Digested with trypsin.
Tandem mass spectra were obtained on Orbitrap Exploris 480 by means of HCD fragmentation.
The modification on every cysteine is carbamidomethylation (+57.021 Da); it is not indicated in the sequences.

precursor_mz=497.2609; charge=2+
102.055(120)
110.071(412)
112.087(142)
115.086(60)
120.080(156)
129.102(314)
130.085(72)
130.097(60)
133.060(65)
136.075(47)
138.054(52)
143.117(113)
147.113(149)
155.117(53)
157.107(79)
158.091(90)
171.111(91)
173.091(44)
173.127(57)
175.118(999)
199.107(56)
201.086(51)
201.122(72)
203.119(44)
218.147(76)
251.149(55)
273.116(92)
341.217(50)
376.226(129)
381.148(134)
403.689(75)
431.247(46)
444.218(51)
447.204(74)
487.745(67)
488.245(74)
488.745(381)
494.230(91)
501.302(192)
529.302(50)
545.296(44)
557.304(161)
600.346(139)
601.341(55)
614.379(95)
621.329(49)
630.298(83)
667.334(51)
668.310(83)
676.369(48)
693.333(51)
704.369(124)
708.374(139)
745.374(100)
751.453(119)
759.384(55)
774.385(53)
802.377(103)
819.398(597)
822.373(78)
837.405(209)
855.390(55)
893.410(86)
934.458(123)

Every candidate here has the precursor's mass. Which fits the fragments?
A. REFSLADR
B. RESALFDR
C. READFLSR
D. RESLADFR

B

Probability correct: 99%
Labelled peaks: 175.118 [y1]; 819.398 [b7]; 488.745 [precursor-NH3(2+)]; 837.405 [y7]; 557.304 [b5]; 120.080 [imm F]; 112.087 [imm R-NH3]; 708.374 [y6]; 704.369 [b6]; 102.055 [imm E]; 802.377 [b7-NH3]; 273.116 [y2-NH3]; 158.091 [y1-NH3]; 157.107 [y1-H2O]; 488.245 [precursor-H2O(2+)]; 444.218 [b4]; 621.329 [y5]